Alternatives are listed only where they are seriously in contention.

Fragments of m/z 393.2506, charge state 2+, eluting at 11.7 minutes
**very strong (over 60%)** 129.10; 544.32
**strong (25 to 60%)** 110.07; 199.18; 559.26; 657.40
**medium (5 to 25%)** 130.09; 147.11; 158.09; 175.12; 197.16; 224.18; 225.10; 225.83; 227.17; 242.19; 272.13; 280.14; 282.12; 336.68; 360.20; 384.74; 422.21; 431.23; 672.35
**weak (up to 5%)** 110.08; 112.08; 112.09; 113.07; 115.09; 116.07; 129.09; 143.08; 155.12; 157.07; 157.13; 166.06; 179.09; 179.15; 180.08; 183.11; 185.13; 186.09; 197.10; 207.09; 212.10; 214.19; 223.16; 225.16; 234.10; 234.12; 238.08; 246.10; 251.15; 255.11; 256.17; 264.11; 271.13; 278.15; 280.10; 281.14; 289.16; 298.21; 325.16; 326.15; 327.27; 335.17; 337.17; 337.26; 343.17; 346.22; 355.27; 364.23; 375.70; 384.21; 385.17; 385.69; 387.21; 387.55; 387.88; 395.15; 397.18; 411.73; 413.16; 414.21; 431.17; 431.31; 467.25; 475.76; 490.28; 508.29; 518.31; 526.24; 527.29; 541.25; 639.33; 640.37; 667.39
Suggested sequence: KLLAANR
Match confidence: 0.99
Mods: none; Chemical formula: C34H64N12O9; Calculated monoisotopic mass: 784.4919 Da; Mass error: -6.7 ppm; Explained intensity: 32%; Cleavages seen: 6 of 6; Observed mass: 784.487 Da
Fragment assignments: 544.32 (y5); 657.40 (y6); 431.23 (y4); 175.12 (y1); 384.74 (parent-NH3²⁺); 272.13 (y2-NH3); 158.09 (y1-NH3); 242.19 (b2); 224.18 (b2-H2O); 360.20 (y3); 343.17 (y3-NH3); 225.16 (b2-NH3); 527.29 (y5-NH3); 414.21 (y4-NH3); 337.26 (b3-H2O); 355.27 (b3); 112.09 (R-NH3 immonium); 298.21 (internal LLA); 289.16 (y2); 214.19 (a2); 327.27 (a3)

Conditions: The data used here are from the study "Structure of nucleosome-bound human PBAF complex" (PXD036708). Source species: Homo sapiens. Sample details: strain: Expi293F; material: purified recombinant PBAF complex bound to acetylated nucleosome; treatment: DSS cross-linking with ADP-BeF3. Proteins were cut into peptides with trypsin. Fragmentation by HCD; spectra measured on Q Exactive.